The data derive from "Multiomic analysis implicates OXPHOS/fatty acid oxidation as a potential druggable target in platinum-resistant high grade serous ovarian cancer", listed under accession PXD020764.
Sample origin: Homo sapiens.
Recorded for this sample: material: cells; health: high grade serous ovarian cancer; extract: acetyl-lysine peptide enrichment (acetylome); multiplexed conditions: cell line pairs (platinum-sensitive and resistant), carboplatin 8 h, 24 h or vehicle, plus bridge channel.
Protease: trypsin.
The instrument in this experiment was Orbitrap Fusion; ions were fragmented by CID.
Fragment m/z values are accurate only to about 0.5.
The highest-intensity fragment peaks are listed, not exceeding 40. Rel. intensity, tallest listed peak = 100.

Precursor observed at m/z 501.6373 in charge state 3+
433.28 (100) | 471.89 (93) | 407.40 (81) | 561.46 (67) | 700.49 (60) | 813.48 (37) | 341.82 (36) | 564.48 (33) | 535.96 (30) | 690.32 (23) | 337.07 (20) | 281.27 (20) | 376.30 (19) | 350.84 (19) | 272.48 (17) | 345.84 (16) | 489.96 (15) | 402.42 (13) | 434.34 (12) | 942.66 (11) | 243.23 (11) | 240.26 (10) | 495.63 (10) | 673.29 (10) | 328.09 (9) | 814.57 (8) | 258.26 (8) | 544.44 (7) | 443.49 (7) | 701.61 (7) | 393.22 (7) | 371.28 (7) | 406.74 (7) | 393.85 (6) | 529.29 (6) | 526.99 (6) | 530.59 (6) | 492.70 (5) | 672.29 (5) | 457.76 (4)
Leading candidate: (tmt)-AAASK(ac)LEQGK(tmt) [99%]
Molecular formula: C60[13C]8H117N15[15N]2O20; Intensity explained: 84%; Bond coverage: 6 of 9; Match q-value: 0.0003; Protein match: General transcription factor IIF subunit 1 (GTF2F1, P35269); Protein positions: 403-412; Taxon: Homo sapiens; Measured neutral mass: 1501.890 Da; Residues the ladder does not order: A1-A3, S4-K5
Explained peaks:
- y1+, 376.30
- y2+, 433.28
- y3+, 561.46
- y3++, 281.27
- y4+, 690.32
- y4++, 345.84
- y5++, 402.42
- b3+, 443.49
- b5+, 700.49
- b5++, 350.84
- b6+, 813.48
- b6++, 407.40
- b7+, 942.66
- b7++, 471.89
- b8++, 535.96
- b9++, 564.48
- y3-NH3+, 544.44
- y4-NH3+, 673.29
- y5-H2O++, 393.22
- b5-H2O++, 341.82
- b8-H2O++, 526.99
- precursor-H2O+++, 495.63
- y2+ isotope, 434.34
- b5+ isotope, 701.61
- b6+ isotope, 814.57